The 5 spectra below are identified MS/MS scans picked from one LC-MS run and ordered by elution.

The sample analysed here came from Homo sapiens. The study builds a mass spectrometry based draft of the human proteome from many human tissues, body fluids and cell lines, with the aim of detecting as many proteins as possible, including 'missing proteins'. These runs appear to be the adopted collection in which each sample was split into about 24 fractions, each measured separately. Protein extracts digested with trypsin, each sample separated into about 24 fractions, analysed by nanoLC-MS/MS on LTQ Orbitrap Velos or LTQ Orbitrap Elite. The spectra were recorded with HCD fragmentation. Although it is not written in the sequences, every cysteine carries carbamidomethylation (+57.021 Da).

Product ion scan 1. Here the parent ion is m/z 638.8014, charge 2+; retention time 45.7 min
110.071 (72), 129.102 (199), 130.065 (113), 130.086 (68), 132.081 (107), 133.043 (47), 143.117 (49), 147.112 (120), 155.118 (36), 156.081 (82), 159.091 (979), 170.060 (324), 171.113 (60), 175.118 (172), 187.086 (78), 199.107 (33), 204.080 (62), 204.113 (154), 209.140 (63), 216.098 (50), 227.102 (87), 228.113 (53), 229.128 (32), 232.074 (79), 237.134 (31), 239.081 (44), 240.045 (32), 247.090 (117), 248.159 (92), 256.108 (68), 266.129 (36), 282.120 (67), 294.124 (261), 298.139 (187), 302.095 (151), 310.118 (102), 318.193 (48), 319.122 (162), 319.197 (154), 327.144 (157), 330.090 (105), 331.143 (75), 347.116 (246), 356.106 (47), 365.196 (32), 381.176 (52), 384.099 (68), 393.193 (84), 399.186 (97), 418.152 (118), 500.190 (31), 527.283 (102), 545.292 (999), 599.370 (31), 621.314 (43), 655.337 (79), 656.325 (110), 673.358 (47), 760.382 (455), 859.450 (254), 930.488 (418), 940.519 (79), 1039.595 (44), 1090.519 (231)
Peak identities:
* 129.102 = y1-H2O
* 130.086 = y1-NH3
* 133.043 = Imm-C(cam)
* 143.117 = AV-CO internal
* 147.112 = y1
* 159.091 = Imm-W
* 171.113 = AV internal
* 199.107 = PE-CO internal
* 204.080 = CA-CO internal
* 216.098 = SQ internal
* 227.102 = PE internal
* 232.074 = CA internal
* 248.159 = y2
* 298.139 = PEA internal
* 319.122 = a2
* 319.197 = y3
* 331.143 = CAV internal
* 347.116 = b2
* 399.186 = PEAT internal
* 418.152 = b3
* 527.283 = y5-H2O
* 545.292 = y5
* 655.337 = y6-H2O
* 656.325 = y6-NH3
* 760.382 = y7
* 859.450 = y8
* 930.488 = y9
* 1090.519 = y10
Call: WCAVSQPEATK [almost certain]
Precursor mass error: -2.8 ppm; Cleavages seen: 8 of 10; Precursor neutral mass: 1275.588 Da

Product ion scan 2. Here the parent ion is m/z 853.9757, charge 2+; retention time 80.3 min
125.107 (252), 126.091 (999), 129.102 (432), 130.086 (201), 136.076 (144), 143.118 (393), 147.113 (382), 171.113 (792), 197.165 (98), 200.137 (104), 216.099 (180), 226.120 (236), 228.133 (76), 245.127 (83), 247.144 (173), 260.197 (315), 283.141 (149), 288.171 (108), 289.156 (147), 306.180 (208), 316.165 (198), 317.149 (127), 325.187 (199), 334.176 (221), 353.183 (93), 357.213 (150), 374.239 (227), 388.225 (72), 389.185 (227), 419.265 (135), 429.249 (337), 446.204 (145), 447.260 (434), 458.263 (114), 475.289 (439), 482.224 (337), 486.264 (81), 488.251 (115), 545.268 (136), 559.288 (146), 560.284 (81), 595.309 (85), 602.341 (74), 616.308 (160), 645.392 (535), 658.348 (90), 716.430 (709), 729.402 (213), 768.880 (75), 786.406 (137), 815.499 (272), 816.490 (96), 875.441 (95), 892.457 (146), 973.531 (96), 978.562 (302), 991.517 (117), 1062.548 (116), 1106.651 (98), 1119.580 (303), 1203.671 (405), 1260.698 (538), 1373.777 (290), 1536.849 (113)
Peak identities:
* 129.102 = y1-H2O
* 130.086 = y1-NH3
* 136.076 = Imm-Y
* 143.118 = a1
* 147.113 = y1
* 171.113 = b1
* 200.137 = NL-CO internal
* 216.099 = TN internal
* 226.120 = PQ internal
* 228.133 = NL internal
* 260.197 = y2
* 283.141 = GPQ internal
* 306.180 = a2
* 316.165 = b2-H2O
* 317.149 = b2-NH3
* 334.176 = b2
* 357.213 = y3-NH3
* 374.239 = y3
* 419.265 = a3
* 429.249 = b3-H2O
* 446.204 = GPQY internal
* 447.260 = b3
* 458.263 = y4-NH3
* 475.289 = y4
* 488.251 = PQYV internal
* 559.288 = PQYVA internal
* 602.341 = y11++
* 616.308 = PQYVAG internal
* 645.392 = y6
* 716.430 = y7
* 815.499 = y8
* 892.457 = b7
* 978.562 = y9
* 991.517 = b8
* 1119.580 = b10
* 1203.671 = y11
* 1260.698 = y12
* 1373.777 = y13
* 1536.849 = y14
Call: [Acetyl]-KYLGPQYVAGITNLK [almost certain]
Precursor mass error: -2.0 ppm; Cleavages seen: 13 of 14; Precursor neutral mass: 1705.937 Da

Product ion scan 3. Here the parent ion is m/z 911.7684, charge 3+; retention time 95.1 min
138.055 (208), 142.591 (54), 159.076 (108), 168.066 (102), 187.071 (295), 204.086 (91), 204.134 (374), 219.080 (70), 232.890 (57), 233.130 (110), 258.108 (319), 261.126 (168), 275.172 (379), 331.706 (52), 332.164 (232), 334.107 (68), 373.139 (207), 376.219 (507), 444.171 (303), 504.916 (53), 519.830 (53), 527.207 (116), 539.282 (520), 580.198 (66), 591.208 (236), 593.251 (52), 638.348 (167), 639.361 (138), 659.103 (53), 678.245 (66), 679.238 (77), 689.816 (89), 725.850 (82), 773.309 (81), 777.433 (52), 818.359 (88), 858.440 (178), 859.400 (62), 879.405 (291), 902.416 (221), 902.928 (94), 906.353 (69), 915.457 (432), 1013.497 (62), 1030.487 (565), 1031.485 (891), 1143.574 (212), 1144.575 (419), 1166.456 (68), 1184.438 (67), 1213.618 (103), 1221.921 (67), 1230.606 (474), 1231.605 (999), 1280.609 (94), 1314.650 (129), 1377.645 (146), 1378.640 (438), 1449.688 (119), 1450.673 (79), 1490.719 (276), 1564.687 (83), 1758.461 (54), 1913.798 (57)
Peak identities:
* 204.134 = y2
* 258.108 = GEA internal
* 275.172 = y3
* 334.107 = DAM[Oxidation] internal
* 373.139 = GEAD internal
* 376.219 = y4
* 539.282 = y5
* 638.348 = y6
* 858.440 = y8
* 915.457 = y9
* 1030.487 = y10
* 1031.485 = y20++
* 1143.574 = y11
* 1230.606 = y12
* 1377.645 = y13
Call: DCIALVLKGEADAM[Oxidation]SLDGGYVYTAGK [highly likely]
Precursor mass error: -7.4 ppm; Cleavages seen: 12 of 25; Precursor neutral mass: 2732.283 Da

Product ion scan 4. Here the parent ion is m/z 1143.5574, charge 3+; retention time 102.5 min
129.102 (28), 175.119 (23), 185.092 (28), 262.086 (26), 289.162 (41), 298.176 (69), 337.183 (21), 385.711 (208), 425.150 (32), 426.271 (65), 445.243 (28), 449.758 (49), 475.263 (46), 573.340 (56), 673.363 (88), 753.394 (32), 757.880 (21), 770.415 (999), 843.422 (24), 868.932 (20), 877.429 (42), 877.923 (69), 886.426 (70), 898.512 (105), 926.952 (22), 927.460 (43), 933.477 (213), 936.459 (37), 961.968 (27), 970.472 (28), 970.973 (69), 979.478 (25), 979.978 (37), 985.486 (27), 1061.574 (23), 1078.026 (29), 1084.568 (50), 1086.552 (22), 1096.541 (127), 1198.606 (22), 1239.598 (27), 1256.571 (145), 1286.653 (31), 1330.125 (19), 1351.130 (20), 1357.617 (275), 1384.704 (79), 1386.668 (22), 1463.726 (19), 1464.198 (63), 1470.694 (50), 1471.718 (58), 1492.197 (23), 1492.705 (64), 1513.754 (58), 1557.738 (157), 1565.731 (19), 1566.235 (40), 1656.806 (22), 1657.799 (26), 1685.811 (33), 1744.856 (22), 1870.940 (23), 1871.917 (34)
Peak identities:
* 175.119 = y1
* 185.092 = SP internal
* 262.086 = TC internal
* 289.162 = y2
* 298.176 = SPI internal
* 337.183 = y6++
* 385.711 = y7++
* 425.150 = TCY internal
* 426.271 = b4
* 445.243 = SPIF internal
* 475.263 = y4
* 573.340 = b5
* 673.363 = y6
* 753.394 = y7-NH3
* 770.415 = y7
* 877.429 = b17-H2O++
* 877.923 = b17-NH3++
* 886.426 = b17++
* 926.952 = b18-H2O++
* 927.460 = b18-H2O++ iso1
* 933.477 = y8
* 970.472 = b19-H2O++
* 970.973 = b19-NH3++
* 979.478 = b19++
* 979.978 = b19++ iso1
* 1078.026 = b21-NH3++
* 1084.568 = b10
* 1086.552 = b21++
* 1096.541 = y9
* 1198.606 = b11
* 1256.571 = y10
* 1351.130 = y24++
* 1357.617 = y11
* 1384.704 = b13
* 1470.694 = y12
* 1513.754 = b14
* 1557.738 = y13
* 1656.806 = y14
* 1657.799 = y14 iso1
Call: KSPIFGPEEVNSVEGNSVSITCYYPPTSVNR picked at isotope +1 [highly likely]
Cleavages seen: 19 of 30; Precursor neutral mass: 3427.650 Da (M+1 peak)

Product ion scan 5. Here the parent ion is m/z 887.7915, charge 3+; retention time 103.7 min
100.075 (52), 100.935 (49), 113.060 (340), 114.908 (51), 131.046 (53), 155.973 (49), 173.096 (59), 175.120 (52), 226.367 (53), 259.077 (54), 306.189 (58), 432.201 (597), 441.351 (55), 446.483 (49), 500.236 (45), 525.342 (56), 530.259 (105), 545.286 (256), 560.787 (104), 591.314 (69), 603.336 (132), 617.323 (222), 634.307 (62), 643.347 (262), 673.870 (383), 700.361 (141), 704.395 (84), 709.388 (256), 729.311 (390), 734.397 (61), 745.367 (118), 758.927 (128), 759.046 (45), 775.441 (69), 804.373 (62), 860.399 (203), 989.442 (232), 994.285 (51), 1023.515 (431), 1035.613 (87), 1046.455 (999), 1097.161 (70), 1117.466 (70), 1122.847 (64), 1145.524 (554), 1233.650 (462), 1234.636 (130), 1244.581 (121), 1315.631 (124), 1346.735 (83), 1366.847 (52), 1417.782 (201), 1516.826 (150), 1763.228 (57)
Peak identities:
* 175.120 = y1
* 432.201 = y3
* 530.259 = b5
* 545.286 = y4
* 643.347 = b6
* 700.361 = b7
* 745.367 = y6
* 860.399 = y7
* 989.442 = y8
* 1023.515 = b10
* 1046.455 = y9
* 1145.524 = y10
* 1233.650 = b12
* 1244.581 = y11
* 1315.631 = y12
* 1346.735 = b13
* 1417.782 = b14
* 1516.826 = b15
Call: APFDVIGPPEPILAVVGEDAELPCR [highly likely]
Precursor mass error: +0.3 ppm; Cleavages seen: 15 of 24; Precursor neutral mass: 2660.353 Da